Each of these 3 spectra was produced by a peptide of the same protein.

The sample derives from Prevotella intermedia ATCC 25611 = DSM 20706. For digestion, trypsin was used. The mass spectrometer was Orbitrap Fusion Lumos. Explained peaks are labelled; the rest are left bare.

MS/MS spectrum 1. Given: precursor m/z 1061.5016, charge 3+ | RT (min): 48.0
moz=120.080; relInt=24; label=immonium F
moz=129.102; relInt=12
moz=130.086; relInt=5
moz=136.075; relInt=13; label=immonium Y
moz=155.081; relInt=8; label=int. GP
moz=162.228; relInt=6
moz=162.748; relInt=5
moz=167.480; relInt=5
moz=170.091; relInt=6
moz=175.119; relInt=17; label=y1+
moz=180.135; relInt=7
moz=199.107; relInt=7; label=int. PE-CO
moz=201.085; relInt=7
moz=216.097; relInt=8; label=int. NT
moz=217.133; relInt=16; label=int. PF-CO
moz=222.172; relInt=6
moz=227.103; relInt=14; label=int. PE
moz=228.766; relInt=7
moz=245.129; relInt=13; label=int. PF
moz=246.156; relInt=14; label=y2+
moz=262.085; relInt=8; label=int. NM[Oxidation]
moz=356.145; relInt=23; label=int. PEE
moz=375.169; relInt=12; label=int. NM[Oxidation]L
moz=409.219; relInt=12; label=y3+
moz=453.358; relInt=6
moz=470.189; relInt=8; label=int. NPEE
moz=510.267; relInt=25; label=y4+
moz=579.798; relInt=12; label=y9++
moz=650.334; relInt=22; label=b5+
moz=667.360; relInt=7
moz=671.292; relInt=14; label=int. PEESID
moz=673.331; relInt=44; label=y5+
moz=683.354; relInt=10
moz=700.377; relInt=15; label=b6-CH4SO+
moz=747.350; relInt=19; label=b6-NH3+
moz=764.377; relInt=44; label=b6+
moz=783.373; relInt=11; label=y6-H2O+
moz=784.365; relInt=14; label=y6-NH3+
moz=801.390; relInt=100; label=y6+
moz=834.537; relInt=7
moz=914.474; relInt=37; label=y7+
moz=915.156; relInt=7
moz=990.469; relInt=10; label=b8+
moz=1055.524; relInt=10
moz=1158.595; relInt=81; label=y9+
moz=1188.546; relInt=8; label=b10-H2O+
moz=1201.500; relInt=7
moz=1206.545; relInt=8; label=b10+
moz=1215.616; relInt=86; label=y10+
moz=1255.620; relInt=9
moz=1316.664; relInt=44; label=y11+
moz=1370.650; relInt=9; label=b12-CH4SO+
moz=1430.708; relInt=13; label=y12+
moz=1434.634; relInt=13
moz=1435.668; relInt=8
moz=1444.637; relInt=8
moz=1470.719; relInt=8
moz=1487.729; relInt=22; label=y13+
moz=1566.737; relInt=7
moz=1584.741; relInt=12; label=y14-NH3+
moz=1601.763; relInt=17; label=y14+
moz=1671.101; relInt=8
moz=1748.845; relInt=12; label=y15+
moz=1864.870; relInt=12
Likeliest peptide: KNM[Oxidation]LFNPEESIDFNGNTGPFIQYTYAR [99%]

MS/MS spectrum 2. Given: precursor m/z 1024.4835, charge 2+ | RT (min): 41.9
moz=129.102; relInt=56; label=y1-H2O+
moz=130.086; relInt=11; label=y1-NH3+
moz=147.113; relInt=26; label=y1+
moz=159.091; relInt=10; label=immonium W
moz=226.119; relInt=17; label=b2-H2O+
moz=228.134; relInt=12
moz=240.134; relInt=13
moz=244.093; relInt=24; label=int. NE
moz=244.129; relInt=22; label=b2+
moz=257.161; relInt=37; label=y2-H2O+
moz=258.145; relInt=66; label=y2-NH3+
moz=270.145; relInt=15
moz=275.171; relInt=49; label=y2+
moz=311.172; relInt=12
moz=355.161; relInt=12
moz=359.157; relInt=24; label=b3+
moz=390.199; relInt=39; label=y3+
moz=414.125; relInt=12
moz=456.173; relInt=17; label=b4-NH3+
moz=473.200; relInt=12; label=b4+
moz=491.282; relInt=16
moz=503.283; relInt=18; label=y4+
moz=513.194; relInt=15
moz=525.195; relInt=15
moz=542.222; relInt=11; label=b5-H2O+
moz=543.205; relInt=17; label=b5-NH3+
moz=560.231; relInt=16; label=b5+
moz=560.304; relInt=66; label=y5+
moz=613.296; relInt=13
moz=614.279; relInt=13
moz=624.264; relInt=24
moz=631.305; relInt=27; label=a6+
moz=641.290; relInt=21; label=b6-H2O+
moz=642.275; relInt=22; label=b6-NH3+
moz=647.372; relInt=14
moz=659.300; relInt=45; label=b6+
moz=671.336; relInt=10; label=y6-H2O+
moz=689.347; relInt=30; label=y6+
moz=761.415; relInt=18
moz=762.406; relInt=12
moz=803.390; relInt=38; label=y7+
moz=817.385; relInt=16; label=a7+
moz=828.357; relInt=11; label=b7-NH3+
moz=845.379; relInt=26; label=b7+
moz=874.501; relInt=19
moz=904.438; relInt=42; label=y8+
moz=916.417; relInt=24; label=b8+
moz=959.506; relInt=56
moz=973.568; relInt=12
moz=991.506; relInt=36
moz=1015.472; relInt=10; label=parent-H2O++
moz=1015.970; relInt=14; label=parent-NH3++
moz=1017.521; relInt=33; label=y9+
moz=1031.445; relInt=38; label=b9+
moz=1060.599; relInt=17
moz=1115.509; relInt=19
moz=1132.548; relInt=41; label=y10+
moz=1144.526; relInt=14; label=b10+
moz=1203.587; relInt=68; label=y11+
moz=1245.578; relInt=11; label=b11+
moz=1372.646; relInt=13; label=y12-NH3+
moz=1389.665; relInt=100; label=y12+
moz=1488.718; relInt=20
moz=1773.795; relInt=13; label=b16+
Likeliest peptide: KDDNSVWADLTNEGLDQK [99%]

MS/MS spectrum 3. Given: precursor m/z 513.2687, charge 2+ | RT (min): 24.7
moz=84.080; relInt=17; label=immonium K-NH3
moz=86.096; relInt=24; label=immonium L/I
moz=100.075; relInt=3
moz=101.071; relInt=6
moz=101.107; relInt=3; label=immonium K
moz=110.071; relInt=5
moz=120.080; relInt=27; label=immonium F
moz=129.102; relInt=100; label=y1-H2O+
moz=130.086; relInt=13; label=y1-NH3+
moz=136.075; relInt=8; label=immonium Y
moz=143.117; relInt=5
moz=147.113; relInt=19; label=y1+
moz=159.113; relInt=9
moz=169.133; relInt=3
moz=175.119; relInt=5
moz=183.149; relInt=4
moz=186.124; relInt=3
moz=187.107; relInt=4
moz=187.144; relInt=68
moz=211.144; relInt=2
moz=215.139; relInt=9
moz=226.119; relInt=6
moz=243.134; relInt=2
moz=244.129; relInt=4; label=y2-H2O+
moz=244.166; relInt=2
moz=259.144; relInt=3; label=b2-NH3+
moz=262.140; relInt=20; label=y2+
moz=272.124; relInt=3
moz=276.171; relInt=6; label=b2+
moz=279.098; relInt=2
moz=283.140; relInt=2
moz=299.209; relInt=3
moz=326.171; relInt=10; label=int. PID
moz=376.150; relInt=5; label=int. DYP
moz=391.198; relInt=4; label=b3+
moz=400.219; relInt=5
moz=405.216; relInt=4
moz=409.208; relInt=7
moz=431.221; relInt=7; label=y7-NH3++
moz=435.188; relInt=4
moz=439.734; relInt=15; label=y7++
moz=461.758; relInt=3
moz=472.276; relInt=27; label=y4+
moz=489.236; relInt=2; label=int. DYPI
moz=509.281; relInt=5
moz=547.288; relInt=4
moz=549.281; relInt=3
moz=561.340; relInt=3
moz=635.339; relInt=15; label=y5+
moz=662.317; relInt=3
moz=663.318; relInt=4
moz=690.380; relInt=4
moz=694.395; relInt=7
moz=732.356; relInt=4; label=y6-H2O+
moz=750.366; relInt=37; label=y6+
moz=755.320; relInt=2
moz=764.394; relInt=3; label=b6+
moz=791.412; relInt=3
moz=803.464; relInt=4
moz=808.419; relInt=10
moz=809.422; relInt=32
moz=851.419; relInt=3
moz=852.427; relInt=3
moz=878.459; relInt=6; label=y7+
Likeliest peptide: FKDYPIDK [99%]

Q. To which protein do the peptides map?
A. Arginine--tRNA ligase (argS, A0A2G8I9R8).

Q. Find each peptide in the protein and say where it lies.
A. KDDNSVWADLTNEGLDQK (385-402), FKDYPIDK (425-432), KNMLFNPEESIDFNGNTGPFIQYTYAR (541-567).

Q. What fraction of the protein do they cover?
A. 53/680 residues (8%).